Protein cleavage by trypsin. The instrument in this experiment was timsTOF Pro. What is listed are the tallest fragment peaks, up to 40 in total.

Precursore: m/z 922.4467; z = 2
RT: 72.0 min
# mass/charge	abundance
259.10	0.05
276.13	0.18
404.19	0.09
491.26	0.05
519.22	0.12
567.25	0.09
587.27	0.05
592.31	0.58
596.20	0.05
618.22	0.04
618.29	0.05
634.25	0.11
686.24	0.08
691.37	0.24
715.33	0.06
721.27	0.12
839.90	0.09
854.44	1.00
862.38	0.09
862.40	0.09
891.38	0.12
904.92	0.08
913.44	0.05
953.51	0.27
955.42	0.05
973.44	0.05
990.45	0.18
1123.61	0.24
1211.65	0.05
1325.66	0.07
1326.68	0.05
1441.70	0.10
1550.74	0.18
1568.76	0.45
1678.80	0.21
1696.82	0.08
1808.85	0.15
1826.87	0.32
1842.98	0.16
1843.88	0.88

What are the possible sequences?
FQQDDSGLVYVTC[Carbamidomethyl]ALK
Est. probability: 0.99

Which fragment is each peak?
b2-17: 259.10
b2: 276.13
b3: 404.19
y4: 491.26
b4: 519.22
y5: 592.31
b5: 634.25
y6: 691.37
b6: 721.27
y15-18^2+: 839.90
y7: 854.44
b8: 891.38
prec-18^2+: 913.44
y8: 953.51
b9: 990.45
y10: 1123.61
y12: 1325.66
y14-18: 1550.74
y14: 1568.76
y15-18: 1678.80
y15: 1696.82
prec: 1843.88

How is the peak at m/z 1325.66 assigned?
That peak, m/z 1325.66, is y12: the last 12 residues (DSGLVYVTCALK), charge 1+.